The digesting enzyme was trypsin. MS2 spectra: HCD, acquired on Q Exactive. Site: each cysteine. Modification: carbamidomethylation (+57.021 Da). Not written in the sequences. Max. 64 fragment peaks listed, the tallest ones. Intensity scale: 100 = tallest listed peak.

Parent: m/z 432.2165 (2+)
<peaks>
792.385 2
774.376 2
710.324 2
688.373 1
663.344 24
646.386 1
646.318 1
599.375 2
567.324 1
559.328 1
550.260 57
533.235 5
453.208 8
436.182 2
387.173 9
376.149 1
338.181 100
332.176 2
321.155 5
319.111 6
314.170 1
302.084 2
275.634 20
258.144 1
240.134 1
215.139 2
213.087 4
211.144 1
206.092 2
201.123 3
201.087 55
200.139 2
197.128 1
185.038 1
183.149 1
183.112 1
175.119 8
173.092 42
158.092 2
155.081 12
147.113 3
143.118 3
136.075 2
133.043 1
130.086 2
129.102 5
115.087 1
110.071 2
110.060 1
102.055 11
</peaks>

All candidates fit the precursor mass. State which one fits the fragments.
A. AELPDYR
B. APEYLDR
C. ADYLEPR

A. b and y ions with a match: 10 for A, 2 for B and 2 for C.

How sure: 0.99
Labelled peaks: 175.119 is y1, 338.181 is y2, 453.208 is y3, 550.260 is y4, 275.634 is y4++, 663.344 is y5, 332.176 is y5++, 792.385 is y6, 201.087 is b2, 314.170 is b3, 158.092 is y1-NH3, 321.155 is y2-NH3, 436.182 is y3-NH3, 533.235 is y4-NH3, 646.318 is y5-NH3, 774.376 is y6-H2O, 173.092 is a2, 183.149 is internal-LP-CO, 211.144 is internal-LP, 213.087 is internal-PD, 376.149 is internal-PDY, 102.055 is Imm-E, 136.075 is Imm-Y